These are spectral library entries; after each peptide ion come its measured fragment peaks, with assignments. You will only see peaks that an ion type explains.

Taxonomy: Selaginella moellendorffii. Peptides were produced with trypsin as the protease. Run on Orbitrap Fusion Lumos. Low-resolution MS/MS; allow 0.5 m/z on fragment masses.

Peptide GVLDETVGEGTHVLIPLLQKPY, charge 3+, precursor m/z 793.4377
407.3 56 y3
430.0 347 y7 2+
486.6 65 y8 2+
518.4 53 y4-NH3
535.5 76 y4
665.6 59 y18 3+
695.7 108 b14-H2O 2+
704.8 489 b14 2+
711.8 74 y12 2+
714.7 63 b7
740.3 83 y13 2+
761.3 993 b15 2+
833.4 270 y15 2+
858.7 999 y7
859.7 430 y7 isotope
866.4 81 b17 2+
882.9 130 y16 2+
922.9 156 b18 2+
933.5 175 y17 2+
971.7 140 y8
972.8 78 y8 isotope
987.0 205 b19 2+
1051.1 295 b20 2+
1055.5 330 y19 2+
1067.7 56 y9-NH3
1408.0 95 b14
1409.0 82 b14 isotope
1521.1 331 b15
1522.1 295 b15 isotope
Probability correct: 0.99